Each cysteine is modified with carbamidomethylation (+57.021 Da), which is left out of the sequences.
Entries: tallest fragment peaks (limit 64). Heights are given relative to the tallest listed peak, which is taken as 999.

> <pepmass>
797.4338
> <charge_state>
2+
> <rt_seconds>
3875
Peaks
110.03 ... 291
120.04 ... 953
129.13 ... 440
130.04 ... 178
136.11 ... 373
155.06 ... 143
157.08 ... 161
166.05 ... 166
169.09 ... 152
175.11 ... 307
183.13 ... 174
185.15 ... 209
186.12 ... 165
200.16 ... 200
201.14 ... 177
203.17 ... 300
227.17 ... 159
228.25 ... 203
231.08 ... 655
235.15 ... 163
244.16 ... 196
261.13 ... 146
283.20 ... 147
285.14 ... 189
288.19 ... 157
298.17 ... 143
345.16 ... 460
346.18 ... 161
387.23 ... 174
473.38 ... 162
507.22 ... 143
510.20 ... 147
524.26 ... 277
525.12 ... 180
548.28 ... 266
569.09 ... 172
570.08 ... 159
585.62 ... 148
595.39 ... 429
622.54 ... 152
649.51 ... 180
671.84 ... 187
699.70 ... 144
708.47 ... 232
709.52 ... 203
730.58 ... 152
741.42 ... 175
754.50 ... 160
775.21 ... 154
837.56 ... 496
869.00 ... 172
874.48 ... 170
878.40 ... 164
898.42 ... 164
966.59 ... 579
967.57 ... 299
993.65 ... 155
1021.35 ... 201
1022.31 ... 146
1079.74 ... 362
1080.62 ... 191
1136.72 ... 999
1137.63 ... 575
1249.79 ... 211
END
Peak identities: 110.03 is immonium H; 157.08 is y1-H2O+; 175.11 is y1+; 203.17 is a2+; 231.08 is b2+; 288.19 is y2+; 345.16 is b3+; 387.23 is y3+; 524.26 is y4+; 569.09 is y10++; 595.39 is y5+; 708.47 is y6+; 837.56 is y7+; 966.59 is y8+; 967.57 is y8+ isotope; 1079.74 is y9+; 1080.62 is y9+ isotope; 1136.72 is y10+; 1137.63 is y10+ isotope; 1249.79 is y11+
Candidate peptides:
1. TENLGLEELAHVLR	confident, 99%
Elemental formula: C69H116N20O23
Calculated mass: 1592.8522 Da
Error: +0.5 ppm
Backbone bonds with an ion: 12 of 13
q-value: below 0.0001
From protein: Mitochondrial mRNA pseudouridine synthase Rpusd3 (Rpusd3, Q14AI6)
Neutral mass: 1592.853 Da
Order not fixed by the main ion series: T1-E2

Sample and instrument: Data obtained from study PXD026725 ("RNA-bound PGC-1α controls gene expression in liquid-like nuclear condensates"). Taxonomy: Mus musculus. Proteins were proteolysed with trypsin. The fragment scans are low resolution (about ±0.5 m/z).